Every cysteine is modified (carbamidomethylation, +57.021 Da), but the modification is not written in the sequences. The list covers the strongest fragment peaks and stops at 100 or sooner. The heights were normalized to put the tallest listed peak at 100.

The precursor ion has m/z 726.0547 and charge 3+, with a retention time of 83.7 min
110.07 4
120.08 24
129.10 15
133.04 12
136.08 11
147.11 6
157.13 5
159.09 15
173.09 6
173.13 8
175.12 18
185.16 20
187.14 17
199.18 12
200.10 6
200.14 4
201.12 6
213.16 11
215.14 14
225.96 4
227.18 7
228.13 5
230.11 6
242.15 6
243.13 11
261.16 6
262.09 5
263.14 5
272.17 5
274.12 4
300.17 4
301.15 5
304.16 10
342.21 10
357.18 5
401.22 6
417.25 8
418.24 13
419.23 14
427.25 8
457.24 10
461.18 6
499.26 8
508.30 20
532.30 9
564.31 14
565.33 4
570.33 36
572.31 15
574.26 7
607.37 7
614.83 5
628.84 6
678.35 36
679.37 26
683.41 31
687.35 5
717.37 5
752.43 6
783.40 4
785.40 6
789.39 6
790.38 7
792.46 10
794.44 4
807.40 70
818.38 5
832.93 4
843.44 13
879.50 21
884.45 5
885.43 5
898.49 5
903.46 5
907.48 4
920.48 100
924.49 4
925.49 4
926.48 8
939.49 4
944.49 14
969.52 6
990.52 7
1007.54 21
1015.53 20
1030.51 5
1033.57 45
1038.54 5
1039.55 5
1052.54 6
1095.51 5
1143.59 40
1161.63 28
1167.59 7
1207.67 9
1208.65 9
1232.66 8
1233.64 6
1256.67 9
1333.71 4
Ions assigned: 120.08 [F immonium], 133.04 [C(cam) immonium], 173.09 [int(TA)], 175.12 [y1], 185.16 [int(VI-28)], 199.18 [int(II-28)], 200.10 [int(AQ)], 213.16 [int(VI)], 215.14 [int(LE-28)], 227.18 [int(II)], 242.15 [int(QI)], 243.13 [int(LE)], 261.16 [int(FL)], 262.09 [int(CT)], 274.12 [int(IC)], 301.15 [int(TAQ)], 304.16 [y2], 342.21 [b6(2+)], 357.18 [int(LEN)], 417.25 [y3], 457.24 [b4], 461.18 [int(CTAQ)], 499.26 [b9-18(2+)], 564.31 [y4], 570.33 [b5], 572.31 [y9-18(2+)], 628.84 [b11(2+)], 678.35 [y5], 683.41 [b6], 789.39 [y6-18], 790.38 [y6-17], 807.40 [y6], 843.44 [b7], 903.46 [y7-17], 920.48 [y7], 926.48 [b8-18], 944.49 [b8], 1015.53 [b9], 1033.57 [y8], 1143.59 [b10], 1161.63 [y9], 1232.66 [y10], 1256.67 [b11], 1333.71 [y11]
Best match: KNDVIICTAQILENFLER
Estimated confidence: confident
PTMs: only the fixed ones | Calculated monoisotopic mass: 2175.1358 Da | Matched intensity: 63% | Bonds covered: 14 of 17 | Order taken from the database: K1-V4

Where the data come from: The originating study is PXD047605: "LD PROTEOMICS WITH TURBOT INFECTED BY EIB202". This sample is of Scophthalmus maximus origin. Sample conditions: material: liver lipid droplets; time: 48 hours post-injection; treatment: PBS injection (control). Digestion: trypsin. Instrument: Q Exactive HF; fragmentation: HCD.